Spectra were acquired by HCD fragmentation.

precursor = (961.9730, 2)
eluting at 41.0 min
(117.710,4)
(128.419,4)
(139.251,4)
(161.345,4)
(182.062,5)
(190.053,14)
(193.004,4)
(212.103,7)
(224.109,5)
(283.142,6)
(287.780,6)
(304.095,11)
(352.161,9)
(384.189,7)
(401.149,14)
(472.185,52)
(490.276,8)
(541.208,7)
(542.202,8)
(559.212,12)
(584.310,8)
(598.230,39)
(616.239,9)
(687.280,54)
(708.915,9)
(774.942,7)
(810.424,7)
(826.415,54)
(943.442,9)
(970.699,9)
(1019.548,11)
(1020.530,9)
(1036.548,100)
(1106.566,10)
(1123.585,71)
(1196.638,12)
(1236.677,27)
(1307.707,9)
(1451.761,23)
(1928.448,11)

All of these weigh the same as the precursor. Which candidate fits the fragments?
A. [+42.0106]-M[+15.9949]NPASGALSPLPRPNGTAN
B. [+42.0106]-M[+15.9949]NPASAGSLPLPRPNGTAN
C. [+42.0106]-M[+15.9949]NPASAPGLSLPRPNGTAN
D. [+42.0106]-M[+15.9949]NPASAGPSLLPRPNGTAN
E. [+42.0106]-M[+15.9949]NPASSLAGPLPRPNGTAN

Candidate A.

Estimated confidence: secure, 99%
Peak labels: b1+ (190.053); internal NP (212.103); internal NPA (283.142); b2+ (304.095); internal PASGA (384.189); b3+ (401.149); b4+ (472.185); b5-H2O+ (541.208); b5+ (559.212); b6-H2O+ (598.230); b6+ (616.239); b7+ (687.280); y17++ (810.424); y8+ (826.415); y10+ (1036.548); y11-NH3+ (1106.566); y11+ (1123.585); y12+ (1236.677); y13+ (1307.707); y15+ (1451.761)